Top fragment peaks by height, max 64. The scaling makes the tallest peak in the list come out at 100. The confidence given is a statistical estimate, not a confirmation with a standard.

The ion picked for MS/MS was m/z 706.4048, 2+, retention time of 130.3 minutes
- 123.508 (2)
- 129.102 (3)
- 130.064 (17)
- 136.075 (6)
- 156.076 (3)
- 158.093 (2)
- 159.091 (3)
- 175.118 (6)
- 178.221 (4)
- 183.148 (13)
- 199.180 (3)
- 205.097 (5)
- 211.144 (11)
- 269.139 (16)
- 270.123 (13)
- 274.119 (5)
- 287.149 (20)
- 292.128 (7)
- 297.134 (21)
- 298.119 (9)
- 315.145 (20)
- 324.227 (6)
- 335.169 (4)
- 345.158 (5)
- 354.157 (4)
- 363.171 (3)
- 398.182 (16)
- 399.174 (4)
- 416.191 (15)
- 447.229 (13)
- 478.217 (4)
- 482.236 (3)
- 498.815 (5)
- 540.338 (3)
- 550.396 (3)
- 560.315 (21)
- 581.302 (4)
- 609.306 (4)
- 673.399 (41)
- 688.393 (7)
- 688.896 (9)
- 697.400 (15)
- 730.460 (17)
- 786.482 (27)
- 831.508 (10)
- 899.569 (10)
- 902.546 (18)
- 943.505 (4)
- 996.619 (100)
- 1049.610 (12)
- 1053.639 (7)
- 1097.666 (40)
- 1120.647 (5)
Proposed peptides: {"QWTPLIILANSR": "very high, 99%"}
Chemical formula: C65H106N18O17
Calculated monoisotopic mass: 1410.7983 Da
Share of listed intensity explained: 67%
Bond coverage: 8 of 11
Protein match: Diacylglycerol kinase epsilon (DGKE, P52429)
Location: 216-227
Taxon: Homo sapiens
Observed mass: 1410.795 Da
Fragment assignments: 996.619: y9+, 673.399: y6+, 1097.666: y10+, 786.482: y7+, 560.315: y5+, 297.134: b2-H2O+, 315.145: b2+, 287.149: a2+, 398.182: b3-H2O+, 416.191: b3+, 697.400: prec-H2O++, 447.229: y4+, 183.148: int. PL-CO, 211.144: int. PL, 899.569: y8+, 298.119: b2-NH3+, 175.118: y1+, 324.227: int. PLI, 498.815: y9++, 609.306: b5-NH3+, 550.396: int. PLIIL, 159.091: imm W, 158.093: y1-NH3+

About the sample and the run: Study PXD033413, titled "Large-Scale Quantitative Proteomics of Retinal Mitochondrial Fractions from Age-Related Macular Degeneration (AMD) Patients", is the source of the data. This one is from Homo sapiens. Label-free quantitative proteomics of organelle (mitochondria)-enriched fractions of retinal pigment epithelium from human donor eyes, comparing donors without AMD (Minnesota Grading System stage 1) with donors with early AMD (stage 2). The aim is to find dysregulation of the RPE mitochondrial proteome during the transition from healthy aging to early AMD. Proteolytic enzyme: trypsin. The instrument in this experiment was Orbitrap Fusion Lumos.